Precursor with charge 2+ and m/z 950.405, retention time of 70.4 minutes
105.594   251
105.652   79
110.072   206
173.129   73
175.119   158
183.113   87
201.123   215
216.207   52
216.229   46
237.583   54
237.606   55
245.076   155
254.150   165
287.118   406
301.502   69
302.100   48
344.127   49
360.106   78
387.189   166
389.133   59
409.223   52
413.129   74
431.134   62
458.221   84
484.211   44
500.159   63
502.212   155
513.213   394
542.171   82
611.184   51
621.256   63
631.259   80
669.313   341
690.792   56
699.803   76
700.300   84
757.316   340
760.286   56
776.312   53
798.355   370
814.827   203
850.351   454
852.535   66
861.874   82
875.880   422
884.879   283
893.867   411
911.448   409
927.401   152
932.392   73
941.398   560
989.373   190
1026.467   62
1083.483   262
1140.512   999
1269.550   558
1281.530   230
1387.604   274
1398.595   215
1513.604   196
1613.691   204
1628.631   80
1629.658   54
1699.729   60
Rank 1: LSADDEEGGDIERPEHM
Conf.: 0.99
Elemental formula: C76H118N22O33S; Theoretical neutral mass: 1898.7952 Da; Explained intensity: 79%; Bond coverage: 15 of 16; From protein: Transferrin receptor protein 1 (TFRC, Q90997); Protein positions: 39-55; Measured neutral mass: 1898.795 Da; Peptide ends: one end was not made by the enzyme; Residues the ladder does not order: P14-E15
Matched peaks:
* 287.118 = y2+
* 513.213 = y4+
* 669.313 = y5+
* 798.355 = y6+
* 911.448 = y7+
* 1026.467 = y8+
* 1083.483 = y9+
* 1140.512 = y10+
* 1269.550 = y11+
* 1398.595 = y12+
* 699.803 = y12++
* 1513.604 = y13+
* 757.316 = y13++
* 1628.631 = y14+
* 814.827 = y14++
* 850.351 = y15++
* 893.867 = y16++
* 201.123 = b2+
* 387.189 = b4+
* 502.212 = b5+
* 631.259 = b6+
* 989.373 = b10+
* 1387.604 = b13+
* 1613.691 = b15+
* 875.880 = b16++
* 690.792 = y12-H2O++
* 183.113 = b2-H2O+
* 254.150 = b3-H2O+
* 484.211 = b5-H2O+
* 173.129 = a2+
* 941.398 = prec-H2O++
* 245.076 = int(DE)
* 302.100 = int(ADD)
* 360.106 = int(DDE)
* 389.133 = int(SADD)
* 110.072 = H immonium
* 700.300 = y12++ isotope

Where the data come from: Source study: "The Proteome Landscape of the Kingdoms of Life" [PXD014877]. Experimental condition: organism: Gallus gallus; fraction: high-pH fraction 7. The sample was digested using trypsin. Fragmentation was carried out by HCD, with Q Exactive as the instrument.